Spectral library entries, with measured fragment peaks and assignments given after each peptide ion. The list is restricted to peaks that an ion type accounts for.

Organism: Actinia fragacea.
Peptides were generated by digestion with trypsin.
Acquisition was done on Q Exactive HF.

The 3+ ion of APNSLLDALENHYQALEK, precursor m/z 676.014
101.071 : 19 imm(Q)
102.055 : 16 imm(E)
110.071 : 21 imm(H)
129.102 : 41 y1-18
130.086 : 25 y1-17
136.075 : 21 imm(Y)
141.102 : 100 a2
147.112 : 59 y1
169.096 : 57 b2
173.128 : 20 internal SL-28
201.122 : 27 internal SL
202.081 : 26 internal NS
212.102 : 62 internal PN
229.117 : 16 internal LD
258.144 : 39 y2-18
276.153 : 36 y2
281.123 : 16 internal PNS-18
299.133 : 32 internal PNS
300.154 : 26 internal LDA
315.164 : 34 internal NSL
367.196 : 31 y6-18^2+
370.170 : 19 b4
389.237 : 17 y3
412.217 : 14 internal PNSL
413.238 : 13 internal LLDA
444.730 : 13 y7^2+
460.274 : 20 y4
501.750 : 16 y8^2+
588.331 : 21 y5
622.812 : 15 y10^2+
652.329 : 43 y17^3+
658.335 : 32 y11^2+
715.844 : 48 y12^2+
751.395 : 39 y6
772.387 : 87 y13^2+
783.877 : 14 b14^2+
828.927 : 21 y14^2+
829.429 : 31 y14^2+ isotope
872.445 : 38 y15^2+
888.455 : 32 y7
920.948 : 14 y16-17^2+
929.465 : 35 y16^2+
1002.495 : 28 y8
1131.535 : 42 y9
1244.619 : 17 y10
1315.649 : 18 y11
1430.687 : 26 y12
Probability correct: 99%

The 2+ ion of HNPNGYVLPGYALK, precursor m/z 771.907
110.071 : 47 imm(H)
129.102 : 9 y1-18
130.086 : 5 y1-17
136.075 : 21 imm(Y)
147.112 : 11 y1
155.081 : 5 internal PG
212.102 : 4 internal NP
224.113 : 9 a2
235.081 : 20 b2-17
252.108 : 100 b2
260.195 : 5 y2
292.127 : 6 internal GYA
318.144 : 4 internal PGY
331.233 : 5 y3
389.180 : 9 internal PGYA
502.265 : 6 internal PGYAL
531.255 : 4 internal PNGYV
644.337 : 7 internal PNGYVL
648.368 : 54 y6
761.453 : 11 y7
763.390 : 4 precursor-17^2+
782.356 : 6 b7
860.517 : 7 y8
867.440 : 3 a8
895.436 : 17 b8
1049.511 : 3 b10
1080.605 : 7 y10
1194.642 : 4 y11
1274.671 : 4 y12-17
1283.606 : 4 b12
1291.698 : 51 y12
1405.739 : 4 y13
Probability correct: 99%

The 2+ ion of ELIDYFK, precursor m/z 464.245
102.055 : 15 a1
120.081 : 49 imm(F)
129.102 : 27 y1-18
130.086 : 15 y1-17
136.075 : 45 imm(Y)
147.112 : 46 y1
201.122 : 9 internal ID-28
215.138 : 55 a2
225.122 : 16 b2-18
229.117 : 21 internal ID
243.133 : 7 b2
251.102 : 18 internal DY-28
276.170 : 6 y2-18
279.096 : 21 internal DY
294.180 : 69 y2
392.180 : 15 internal IDY
457.243 : 46 y3
554.257 : 6 y4-18
572.269 : 100 y4
685.352 : 51 y5
Probability correct: 98%

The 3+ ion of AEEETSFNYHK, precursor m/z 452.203
102.055 : 62 imm(E)
110.071 : 52 imm(H)
120.080 : 58 imm(F)
129.102 : 75 y1-18
130.086 : 29 y1-17
136.075 : 33 imm(Y)
147.112 : 53 y1
173.091 : 100 a2
201.086 : 70 b2
266.160 : 10 y2-18
284.170 : 21 y2
447.232 : 10 y3
561.274 : 17 y4
708.341 : 19 y5
795.374 : 22 y6
896.420 : 16 y7
Probability correct: 99%